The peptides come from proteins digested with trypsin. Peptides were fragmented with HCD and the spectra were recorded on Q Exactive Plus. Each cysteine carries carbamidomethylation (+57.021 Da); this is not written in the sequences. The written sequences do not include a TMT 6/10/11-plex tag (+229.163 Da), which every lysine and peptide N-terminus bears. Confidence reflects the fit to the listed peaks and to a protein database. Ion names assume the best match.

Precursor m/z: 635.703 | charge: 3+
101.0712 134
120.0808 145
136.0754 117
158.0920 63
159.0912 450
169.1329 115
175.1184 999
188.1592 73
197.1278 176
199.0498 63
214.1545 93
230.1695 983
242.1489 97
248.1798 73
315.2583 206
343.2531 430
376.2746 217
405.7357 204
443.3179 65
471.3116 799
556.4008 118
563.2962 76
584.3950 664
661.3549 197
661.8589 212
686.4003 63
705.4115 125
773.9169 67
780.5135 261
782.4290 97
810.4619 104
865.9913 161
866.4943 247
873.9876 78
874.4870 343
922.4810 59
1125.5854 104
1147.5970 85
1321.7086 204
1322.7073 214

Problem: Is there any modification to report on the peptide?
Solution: Nope.

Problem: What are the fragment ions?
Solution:
mz,ion
175.1184,y1 +R
810.4619,y4 +YKD
405.7357,y4++
1125.5854,y6 +WE
563.2962,y6++
1321.7086,y8 +PV
661.3549,y8++
343.2531,b1 +L
471.3116,b2 +Q
584.3950,b3 +L
780.5135,b5 +PV
865.9913,b10++
158.0920,y1-NH3
922.4810,y5-NH3
315.2583,a1
443.3179,a2
556.4008,a3
169.1329,int PV-CO
197.1278,int PV
214.1545,int QL-CO
242.1489,int QL
101.0712,immonium Q
136.0754,immonium Y
159.0912,immonium W
230.1695,cleaved tag
661.8589,y8++ 13C
866.4943,b10++ 13C
1322.7073,y8 13C

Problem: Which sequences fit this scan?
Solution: LQLPVWEYKDR
Estimated confidence: very high

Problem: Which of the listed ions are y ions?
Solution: y1, y4, y6 and y8.

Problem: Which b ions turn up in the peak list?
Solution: b1, b2, b3, b5 and b10.

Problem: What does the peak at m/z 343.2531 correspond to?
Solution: Peak at m/z 343.2531, assigned b1: the first residue (L), charge 1+.